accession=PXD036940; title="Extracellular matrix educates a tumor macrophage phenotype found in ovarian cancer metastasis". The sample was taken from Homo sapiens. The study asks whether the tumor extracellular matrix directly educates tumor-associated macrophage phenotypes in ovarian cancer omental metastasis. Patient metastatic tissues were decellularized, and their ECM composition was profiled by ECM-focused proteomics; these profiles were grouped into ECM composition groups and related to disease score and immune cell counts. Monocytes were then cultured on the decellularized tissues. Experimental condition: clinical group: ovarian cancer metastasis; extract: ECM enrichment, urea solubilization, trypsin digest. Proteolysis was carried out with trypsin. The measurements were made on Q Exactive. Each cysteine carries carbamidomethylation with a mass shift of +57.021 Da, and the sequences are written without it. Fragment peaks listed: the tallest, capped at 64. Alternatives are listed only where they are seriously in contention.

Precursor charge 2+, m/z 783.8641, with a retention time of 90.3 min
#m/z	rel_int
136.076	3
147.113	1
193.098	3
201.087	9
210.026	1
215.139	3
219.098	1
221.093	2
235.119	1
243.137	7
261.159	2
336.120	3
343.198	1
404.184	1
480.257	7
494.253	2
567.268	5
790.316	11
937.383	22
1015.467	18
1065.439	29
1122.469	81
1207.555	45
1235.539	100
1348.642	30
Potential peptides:
- GYDYGPHFQGILEA (0.99)
Elemental formula: C73H99N17O22 | Explained intensity: 91% | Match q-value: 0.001 | Protein: Fatty acid synthase (FASN, P49327) | Protein's organism: Homo sapiens
Fragment annotation: 136.076 -> imm Y | 193.098 -> a2 | 201.087 -> y2-18 | 215.139 -> internal LE-28 | 219.098 -> y2 | 221.093 -> b2 | 235.119 -> internal PH | 243.137 -> internal LE | 336.120 -> b3 | 567.268 -> internal PHFQG | 790.316 -> b7 | 937.383 -> b8 | 1065.439 -> b9 | 1122.469 -> b10 | 1207.555 -> a11 | 1235.539 -> b11 | 1348.642 -> b12